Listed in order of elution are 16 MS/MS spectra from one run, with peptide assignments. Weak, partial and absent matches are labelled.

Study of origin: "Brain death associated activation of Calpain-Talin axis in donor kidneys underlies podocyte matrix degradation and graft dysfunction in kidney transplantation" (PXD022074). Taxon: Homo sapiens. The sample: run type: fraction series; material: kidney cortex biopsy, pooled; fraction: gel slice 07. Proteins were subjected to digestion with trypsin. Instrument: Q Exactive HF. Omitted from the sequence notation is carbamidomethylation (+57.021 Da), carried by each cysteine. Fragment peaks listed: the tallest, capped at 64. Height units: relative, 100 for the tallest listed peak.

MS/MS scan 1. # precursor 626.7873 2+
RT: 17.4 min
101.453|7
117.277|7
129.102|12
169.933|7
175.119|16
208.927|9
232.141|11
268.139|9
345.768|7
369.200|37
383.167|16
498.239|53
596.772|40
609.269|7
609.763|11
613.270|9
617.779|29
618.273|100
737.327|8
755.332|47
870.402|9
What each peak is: 175.119 is y1 | 232.141 is y2 | 268.139 is b2 | 369.200 is y3 | 383.167 is b3 | 498.239 is y4 | 613.270 is y5 | 617.779 is p-H2O++ | 618.273 is p-NH3++ | 737.327 is b6-H2O | 755.332 is b6 | 870.402 is y7
Best candidate: (pyro)-QRDEKDEHGR (0.99)

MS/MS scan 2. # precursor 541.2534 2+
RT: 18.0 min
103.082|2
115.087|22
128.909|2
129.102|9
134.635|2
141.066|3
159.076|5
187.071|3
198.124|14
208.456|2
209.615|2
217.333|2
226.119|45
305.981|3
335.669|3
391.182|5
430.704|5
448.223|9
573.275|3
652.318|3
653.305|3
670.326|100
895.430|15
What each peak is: 159.076 is a2 | 187.071 is b2 | 198.124 is int. PQ-CO | 226.119 is int. PQ | 335.669 is y6++ | 391.182 is y7-NH3++ | 448.223 is y8++ | 573.275 is y5 | 652.318 is y6-H2O | 653.305 is y6-NH3 | 670.326 is y6 | 895.430 is y8
Best candidate: GEPQPSSHSR (0.90)

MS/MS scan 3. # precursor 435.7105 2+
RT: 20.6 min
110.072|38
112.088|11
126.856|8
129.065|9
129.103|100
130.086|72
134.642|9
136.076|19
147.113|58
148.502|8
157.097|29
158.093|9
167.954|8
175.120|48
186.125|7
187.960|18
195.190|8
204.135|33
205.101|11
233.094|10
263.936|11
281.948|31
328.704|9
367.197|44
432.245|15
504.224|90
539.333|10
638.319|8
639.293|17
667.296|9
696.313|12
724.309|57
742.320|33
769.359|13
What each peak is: 112.088 is immonium R-NH3 | 129.103 is y1-H2O | 130.086 is y1-NH3 | 136.076 is immonium Y | 147.113 is y1 | 186.125 is y2-H2O | 204.135 is y2 | 205.101 is a2 | 233.094 is b2 | 367.197 is y3 | 504.224 is b4 | 638.319 is y5 | 696.313 is a6 | 724.309 is b6 | 769.359 is y6
Best candidate: TMRDYGK (0.99)

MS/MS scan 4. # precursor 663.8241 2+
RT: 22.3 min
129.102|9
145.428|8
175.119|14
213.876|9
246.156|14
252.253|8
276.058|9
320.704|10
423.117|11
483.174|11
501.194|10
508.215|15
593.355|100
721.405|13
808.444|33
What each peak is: 175.119 is y1 | 246.156 is y2 | 501.194 is b5-H2O | 593.355 is y5 | 721.405 is y6 | 808.444 is y7
Best candidate: ESSNTSQPHLAR (0.90)

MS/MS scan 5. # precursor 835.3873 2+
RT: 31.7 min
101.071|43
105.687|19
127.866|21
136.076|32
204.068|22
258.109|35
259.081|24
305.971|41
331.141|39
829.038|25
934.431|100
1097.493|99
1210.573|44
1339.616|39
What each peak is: 101.071 is immonium Q | 136.076 is immonium Y | 331.141 is b3 | 934.431 is y7 | 1097.493 is y8 | 1210.573 is y9 | 1339.616 is y10
Best candidate: MAQELYMEQKNER (0.90)

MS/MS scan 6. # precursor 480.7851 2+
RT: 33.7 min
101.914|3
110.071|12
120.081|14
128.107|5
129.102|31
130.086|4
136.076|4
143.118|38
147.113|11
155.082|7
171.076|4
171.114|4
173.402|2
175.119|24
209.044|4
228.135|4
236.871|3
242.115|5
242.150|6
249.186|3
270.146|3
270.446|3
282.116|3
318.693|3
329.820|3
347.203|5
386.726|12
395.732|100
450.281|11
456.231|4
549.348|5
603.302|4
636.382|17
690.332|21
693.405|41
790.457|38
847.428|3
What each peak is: 120.081 is immonium F | 143.118 is a2 | 155.082 is int. PG | 171.114 is b2 | 175.119 is y1 | 242.115 is int. PGS | 318.693 is y5++ | 347.203 is y6++ | 386.726 is y7-H2O++ | 395.732 is y7++ | 450.281 is y3 | 549.348 is y4 | 636.382 is y5 | 693.405 is y6 | 790.457 is y7
Best candidate: GIPGSVFKR (0.99)

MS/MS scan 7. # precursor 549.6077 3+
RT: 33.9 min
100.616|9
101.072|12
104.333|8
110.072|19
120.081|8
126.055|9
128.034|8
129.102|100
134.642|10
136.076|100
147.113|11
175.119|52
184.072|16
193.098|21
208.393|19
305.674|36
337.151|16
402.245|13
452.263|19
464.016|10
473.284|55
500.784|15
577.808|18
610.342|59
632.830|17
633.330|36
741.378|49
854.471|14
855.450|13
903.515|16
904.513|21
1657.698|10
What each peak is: 101.072 is immonium Q | 110.072 is immonium H | 136.076 is immonium Y | 175.119 is y1 | 184.072 is b3-H2O | 305.674 is y5++ | 402.245 is y3 | 473.284 is y4 | 577.808 is y10++ | 610.342 is y5 | 632.830 is y11-H2O++ | 633.330 is y11-NH3++ | 741.378 is y6 | 854.471 is y7
Best candidate: GSGYQGDKIMHAINR (0.99)

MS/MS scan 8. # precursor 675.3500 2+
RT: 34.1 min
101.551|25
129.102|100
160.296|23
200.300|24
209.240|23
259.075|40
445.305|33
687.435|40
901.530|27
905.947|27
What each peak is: 129.102 is y1-H2O | 259.075 is b2-H2O | 445.305 is y4 | 687.435 is y6 | 901.530 is y8
Best candidate: EM(ox)TADVIELKGK (0.90)

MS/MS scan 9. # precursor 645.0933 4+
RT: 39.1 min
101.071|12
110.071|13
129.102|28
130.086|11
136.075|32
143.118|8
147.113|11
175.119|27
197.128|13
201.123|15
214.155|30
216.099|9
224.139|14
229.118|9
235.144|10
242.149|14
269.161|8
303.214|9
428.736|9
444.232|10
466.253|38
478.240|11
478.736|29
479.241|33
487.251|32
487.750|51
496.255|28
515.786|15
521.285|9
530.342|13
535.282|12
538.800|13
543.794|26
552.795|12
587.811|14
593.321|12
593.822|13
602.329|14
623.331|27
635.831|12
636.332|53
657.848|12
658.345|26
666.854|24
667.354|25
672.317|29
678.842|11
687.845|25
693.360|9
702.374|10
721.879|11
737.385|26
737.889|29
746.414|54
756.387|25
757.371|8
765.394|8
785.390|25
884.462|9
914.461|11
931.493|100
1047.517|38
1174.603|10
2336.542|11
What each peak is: 101.071 is a1 | 110.071 is immonium H | 175.119 is y1 | 201.123 is int. LS | 216.099 is int. SQ | 229.118 is int. VE | 303.214 is y2 | 428.736 is y7-H2O++ | 444.232 is b8-NH3++ | 466.253 is y8++ | 479.241 is b4 | 487.251 is b9-H2O++ | 487.750 is b9-NH3++ | 496.255 is b9++ | 515.786 is y9++ | 530.342 is y4 | 543.794 is b10-H2O++ | 552.795 is b10++ | 587.811 is y11++ | 593.321 is b11-H2O++ | 593.822 is b11-NH3++ | 602.329 is b11++ | 623.331 is y12++ | 657.848 is b12-H2O++ | 658.345 is b12-NH3++ | 666.854 is b12++ | 667.354 is b12++ 13C | 678.842 is y13-H2O++ | 687.845 is y13++ | 693.360 is b13-H2O++ | 702.374 is b13++ | 721.879 is b14-H2O++ | 737.385 is y14++ | 737.889 is y14++ 13C | 746.414 is y6 | 765.394 is b15-H2O++ | 914.461 is y8-NH3 | 931.493 is y8 | 1174.603 is y11
Best candidate: QGHRPLSQSIVEAGSVGQTDLNKR (0.99)

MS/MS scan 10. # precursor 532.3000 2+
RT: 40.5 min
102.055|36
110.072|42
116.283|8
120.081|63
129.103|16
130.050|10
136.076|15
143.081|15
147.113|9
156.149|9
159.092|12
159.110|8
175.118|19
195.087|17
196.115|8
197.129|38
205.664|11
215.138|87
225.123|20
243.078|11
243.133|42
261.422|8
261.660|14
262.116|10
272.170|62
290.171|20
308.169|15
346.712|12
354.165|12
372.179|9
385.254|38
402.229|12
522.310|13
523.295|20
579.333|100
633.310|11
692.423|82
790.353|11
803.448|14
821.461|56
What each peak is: 102.055 is a1 | 110.072 is immonium H | 175.118 is y1 | 195.087 is int. GH | 215.138 is a2 | 225.123 is b2-H2O | 243.133 is b2 | 261.660 is y4++ | 272.170 is y2 | 290.171 is y5++ | 308.169 is int. LGH | 346.712 is y6++ | 354.165 is b3-H2O | 372.179 is b3 | 385.254 is y3 | 402.229 is y7-H2O++ | 522.310 is y4 | 523.295 is p-H2O++ | 579.333 is y5 | 692.423 is y6 | 803.448 is y7-H2O | 821.461 is y7
Best candidate: ELELGHLPR (0.99)

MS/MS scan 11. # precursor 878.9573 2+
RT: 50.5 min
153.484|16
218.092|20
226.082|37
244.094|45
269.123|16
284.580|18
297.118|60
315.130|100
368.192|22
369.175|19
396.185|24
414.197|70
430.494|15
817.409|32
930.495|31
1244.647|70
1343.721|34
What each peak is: 226.082 is b2-H2O | 244.094 is b2 | 297.118 is b3-H2O | 315.130 is b3 | 396.185 is b4-H2O | 414.197 is b4 | 817.409 is y7 | 930.495 is y8 | 1244.647 is y11 | 1343.721 is y12
Best candidate: ENAVVTNVLAEQDLNK (0.90)

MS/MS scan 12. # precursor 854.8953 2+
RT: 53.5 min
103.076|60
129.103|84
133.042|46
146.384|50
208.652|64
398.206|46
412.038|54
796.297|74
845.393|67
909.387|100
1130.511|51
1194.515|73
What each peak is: 133.042 is immonium C(cam) | 796.297 is y7 | 845.393 is y8-CH4SO | 909.387 is y8 | 1194.515 is y11
Best candidate: ALACVADVLGCM(ox)AEGR (0.60)

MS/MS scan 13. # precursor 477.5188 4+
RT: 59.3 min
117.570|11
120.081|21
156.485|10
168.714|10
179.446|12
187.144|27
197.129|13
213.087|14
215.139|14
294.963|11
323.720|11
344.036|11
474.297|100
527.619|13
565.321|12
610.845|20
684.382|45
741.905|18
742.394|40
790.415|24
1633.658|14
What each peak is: 120.081 is immonium F | 187.144 is a2 | 197.129 is b2-H2O | 213.087 is int. PD | 215.139 is b2 | 474.297 is y8++ | 565.321 is y5 | 610.845 is y11++ | 684.382 is y12++ | 741.905 is y13++ | 790.415 is y14++
Best candidate: ITLPDFTGDLRIPHVGR (0.90)

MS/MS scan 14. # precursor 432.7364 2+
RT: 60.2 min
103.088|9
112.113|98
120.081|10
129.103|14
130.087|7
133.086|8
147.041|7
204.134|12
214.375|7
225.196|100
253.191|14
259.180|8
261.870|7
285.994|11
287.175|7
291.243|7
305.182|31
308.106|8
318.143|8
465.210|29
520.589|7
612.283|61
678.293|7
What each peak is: 129.103 is y1-H2O | 130.087 is y1-NH3 | 259.180 is a3 | 287.175 is b3 | 305.182 is y3 | 465.210 is y4
Best candidate: KTGICASK (0.90)

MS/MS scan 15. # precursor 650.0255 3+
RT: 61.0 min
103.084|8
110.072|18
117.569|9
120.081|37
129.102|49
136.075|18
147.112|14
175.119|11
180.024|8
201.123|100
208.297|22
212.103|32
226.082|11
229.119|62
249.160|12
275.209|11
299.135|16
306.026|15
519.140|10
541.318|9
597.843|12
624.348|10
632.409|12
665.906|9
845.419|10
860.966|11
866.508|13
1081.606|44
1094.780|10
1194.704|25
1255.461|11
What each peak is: 120.081 is immonium F | 129.102 is y1-H2O | 147.112 is y1 | 201.123 is a2 | 212.103 is int. NP | 229.119 is b2 | 275.209 is y2 | 299.135 is int. PNS | 541.318 is y9++ | 597.843 is y10++ | 632.409 is y5 | 866.508 is y7 | 1081.606 is y9 | 1194.704 is y10
Best candidate: VENPNSLISQSFMLLKK (0.90)

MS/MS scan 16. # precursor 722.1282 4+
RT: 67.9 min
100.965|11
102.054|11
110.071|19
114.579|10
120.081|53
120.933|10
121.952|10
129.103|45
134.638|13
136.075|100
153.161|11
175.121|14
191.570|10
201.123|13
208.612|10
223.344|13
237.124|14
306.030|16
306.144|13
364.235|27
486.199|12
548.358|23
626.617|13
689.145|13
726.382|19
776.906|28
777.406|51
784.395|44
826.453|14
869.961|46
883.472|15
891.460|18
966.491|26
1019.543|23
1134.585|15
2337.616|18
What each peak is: 102.054 is immonium E | 110.071 is immonium H | 120.081 is immonium F | 136.075 is immonium Y | 175.121 is y1 | 201.123 is int. VT | 306.144 is int. TGF | 364.235 is b3 | 548.358 is y4 | 726.382 is y12++ | 776.906 is y13++ | 777.406 is y13++ 13C | 784.395 is b7 | 826.453 is y14++ | 869.961 is y15++ | 883.472 is b8 | 891.460 is y7 | 966.491 is b9-H2O | 1019.543 is y8 | 1134.585 is y9
Best candidate: LLHYAGEVTYSVTGFLDKNNDLLFR (0.99)